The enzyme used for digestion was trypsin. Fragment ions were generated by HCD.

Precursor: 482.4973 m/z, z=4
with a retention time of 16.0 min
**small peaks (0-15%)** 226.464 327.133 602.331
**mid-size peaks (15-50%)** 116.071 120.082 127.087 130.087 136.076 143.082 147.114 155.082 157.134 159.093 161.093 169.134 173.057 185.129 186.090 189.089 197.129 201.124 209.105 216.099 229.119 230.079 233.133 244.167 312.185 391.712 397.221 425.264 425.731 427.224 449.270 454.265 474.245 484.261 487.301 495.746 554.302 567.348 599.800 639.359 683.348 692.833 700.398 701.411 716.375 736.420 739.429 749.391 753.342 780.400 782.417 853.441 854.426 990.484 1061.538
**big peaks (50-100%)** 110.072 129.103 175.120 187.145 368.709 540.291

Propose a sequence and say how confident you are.
TSQILWHAHHNDAAAVR (confidence 99%)

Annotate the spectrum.
Imm-H = 110.072, Imm-W = 159.093, a2 = 161.093, y1 = 175.120, b2 = 189.089, y8^2 = 427.224, y5 = 487.301, y9^2 = 495.746, y11^2 = 599.800, y6 = 602.331, y12^2 = 692.833, y7 = 716.375, y13^2 = 749.391, y8 = 853.441, y9 = 990.484, y10 = 1061.538

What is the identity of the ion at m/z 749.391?
m/z 749.391, ion y13^2, the last 13 residues (LWHAHHNDAAAVR), charge 2+.

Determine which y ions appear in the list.
y1, y5, y6, y7, y8, y9, y10, y11, y12 and y13.